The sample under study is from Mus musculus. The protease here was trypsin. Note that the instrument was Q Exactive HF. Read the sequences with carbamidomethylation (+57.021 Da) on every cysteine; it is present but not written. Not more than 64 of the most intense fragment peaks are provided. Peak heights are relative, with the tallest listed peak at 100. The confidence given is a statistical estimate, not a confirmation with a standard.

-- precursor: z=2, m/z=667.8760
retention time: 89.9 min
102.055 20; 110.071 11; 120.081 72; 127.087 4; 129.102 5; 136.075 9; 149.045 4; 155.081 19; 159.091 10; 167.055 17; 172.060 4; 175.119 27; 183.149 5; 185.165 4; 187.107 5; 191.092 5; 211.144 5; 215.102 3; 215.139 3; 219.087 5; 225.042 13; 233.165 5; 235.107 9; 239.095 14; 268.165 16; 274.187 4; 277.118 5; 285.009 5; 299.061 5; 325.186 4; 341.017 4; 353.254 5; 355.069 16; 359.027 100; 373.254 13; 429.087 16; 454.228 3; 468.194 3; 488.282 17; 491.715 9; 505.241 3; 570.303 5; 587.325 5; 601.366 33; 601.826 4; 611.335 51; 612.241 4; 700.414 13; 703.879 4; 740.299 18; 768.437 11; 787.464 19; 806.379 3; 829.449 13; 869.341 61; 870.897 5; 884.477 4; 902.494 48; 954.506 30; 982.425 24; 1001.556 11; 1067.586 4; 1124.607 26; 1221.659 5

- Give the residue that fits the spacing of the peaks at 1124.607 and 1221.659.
  Difference 97.052, in line with proline (P) (residue mass 97.053).

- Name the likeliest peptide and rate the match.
  LPGLGEVVFFTR, near certain, 99%

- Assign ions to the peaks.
  102.055 → E immonium
120.081 → F immonium
175.119 → y1
183.149 → a2
211.144 → b2
268.165 → b3
325.186 → internal PGLG
454.228 → internal PGLGE
570.303 → y4
611.335 → y11++
768.437 → y6
954.506 → y8
1067.586 → y9
1124.607 → y10
1221.659 → y11